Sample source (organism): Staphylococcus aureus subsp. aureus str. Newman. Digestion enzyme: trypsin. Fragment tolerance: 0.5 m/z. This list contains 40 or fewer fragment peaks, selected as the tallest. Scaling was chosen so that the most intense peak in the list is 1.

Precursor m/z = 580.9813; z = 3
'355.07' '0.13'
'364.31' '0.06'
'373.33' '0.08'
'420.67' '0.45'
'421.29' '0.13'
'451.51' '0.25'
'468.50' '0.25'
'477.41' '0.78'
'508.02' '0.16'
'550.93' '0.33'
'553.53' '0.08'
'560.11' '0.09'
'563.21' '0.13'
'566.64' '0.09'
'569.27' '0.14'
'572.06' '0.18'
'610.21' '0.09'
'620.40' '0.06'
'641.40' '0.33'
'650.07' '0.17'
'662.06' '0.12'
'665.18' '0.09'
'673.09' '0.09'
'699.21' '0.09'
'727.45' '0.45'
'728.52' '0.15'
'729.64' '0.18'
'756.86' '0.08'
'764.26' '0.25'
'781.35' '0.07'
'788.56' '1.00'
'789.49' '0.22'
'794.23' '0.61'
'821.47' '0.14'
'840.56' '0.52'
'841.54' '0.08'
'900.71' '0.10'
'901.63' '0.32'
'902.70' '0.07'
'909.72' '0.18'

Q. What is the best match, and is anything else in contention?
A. R(+10.01)NPYSVILFDEIEK(+8.01) (firm)

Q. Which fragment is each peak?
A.
b6^2: 364.31
b7^2: 420.67
y7^2: 451.51
b8-H2O^2: 468.50
b8^2: 477.41
y8^2: 508.02
b9^2: 550.93
y5: 641.40
b11^2: 673.09
b6: 727.45
b6 M+1: 728.52
b12^2: 729.64
y6: 788.56
y6 M+1: 789.49
b13^2: 794.23
b7: 840.56
b7 M+1: 841.54
y7: 901.63
y7 M+1: 902.70

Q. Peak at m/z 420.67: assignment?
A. m/z 420.67, ion b7^2, the first 7 residues (RNPYSVI), charge 2+.

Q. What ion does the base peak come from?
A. Ion y6 is the peak at m/z 788.56: the last 6 residues (FDEIEK), charge 1+.

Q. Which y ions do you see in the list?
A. y5, y6, y7 and y8.